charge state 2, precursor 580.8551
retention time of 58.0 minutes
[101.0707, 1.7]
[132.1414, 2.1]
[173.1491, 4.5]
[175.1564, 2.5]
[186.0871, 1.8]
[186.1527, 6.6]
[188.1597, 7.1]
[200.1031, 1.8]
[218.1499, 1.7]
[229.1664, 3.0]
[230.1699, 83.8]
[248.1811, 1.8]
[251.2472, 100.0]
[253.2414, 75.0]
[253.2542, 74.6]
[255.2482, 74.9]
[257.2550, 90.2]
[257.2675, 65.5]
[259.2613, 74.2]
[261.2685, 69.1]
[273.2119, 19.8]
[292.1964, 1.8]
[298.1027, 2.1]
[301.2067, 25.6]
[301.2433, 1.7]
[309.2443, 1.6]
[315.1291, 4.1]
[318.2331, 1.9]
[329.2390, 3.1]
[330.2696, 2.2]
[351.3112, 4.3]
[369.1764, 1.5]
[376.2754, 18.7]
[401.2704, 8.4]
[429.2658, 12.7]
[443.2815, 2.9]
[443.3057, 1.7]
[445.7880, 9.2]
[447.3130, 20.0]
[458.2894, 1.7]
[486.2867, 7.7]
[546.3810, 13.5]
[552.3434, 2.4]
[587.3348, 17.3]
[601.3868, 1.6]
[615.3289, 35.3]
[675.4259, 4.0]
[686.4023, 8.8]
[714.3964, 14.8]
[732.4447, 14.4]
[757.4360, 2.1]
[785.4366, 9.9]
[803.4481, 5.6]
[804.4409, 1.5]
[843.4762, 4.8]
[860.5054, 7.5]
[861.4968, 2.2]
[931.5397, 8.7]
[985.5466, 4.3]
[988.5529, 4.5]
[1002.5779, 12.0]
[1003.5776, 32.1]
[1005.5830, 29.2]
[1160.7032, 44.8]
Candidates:
- (tmt)-AQGEVAK(tmt) | 0.99
Elemental formula: C45[13C]8H91N11[15N]2O15
Monoisotopic mass: 1159.6967 Da
Mass error: -0.9 ppm
Explained intensity: 32%
Backbone bonds with an ion: 6 of 6
Protein: Rab GDP dissociation inhibitor (MGAL_10B006587, A0A8B6BG90)
Location: 269-275
Taxon: Mytilus galloprovincialis
Order taken from the database: none
Peak identities:
| m/z | ion |
|---|---|
| 230.1699 | tag ion |
| 1160.7032 | parent |
| 615.3289 | b4 |
| 301.2067 | b1 |
| 447.3130 | y2 |
| 273.2119 | a1 |
| 376.2754 | y1 |
| 587.3348 | a4 |
| 714.3964 | b5 |
| 732.4447 | y5 |
| 546.3810 | y3 |
| 429.2658 | b2 |
| 785.4366 | b6 |
| 686.4023 | a5 |
| 401.2704 | a2 |
| 486.2867 | b3 |
| 860.5054 | y6 |
| 843.4762 | y6-17 |
| 675.4259 | y4 |
| 757.4360 | a6 |
| 458.2894 | a3 |
| 101.0707 | immonium Q |

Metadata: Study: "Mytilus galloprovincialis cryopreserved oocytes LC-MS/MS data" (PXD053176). Taxonomy: Mytilus galloprovincialis. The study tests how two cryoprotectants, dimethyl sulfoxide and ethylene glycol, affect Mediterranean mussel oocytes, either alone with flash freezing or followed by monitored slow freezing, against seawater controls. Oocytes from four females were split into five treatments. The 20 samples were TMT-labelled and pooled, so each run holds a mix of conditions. Sample details: material: oocytes; multiplexed conditions: seawater control, DMSO 1.5 M, ethylene glycol 1.5 M, each cryoprotectant with flash freezing or monitored slow freezing; fraction: 3. Digestion: trypsin. The instrument used was LTQ Orbitrap Elite.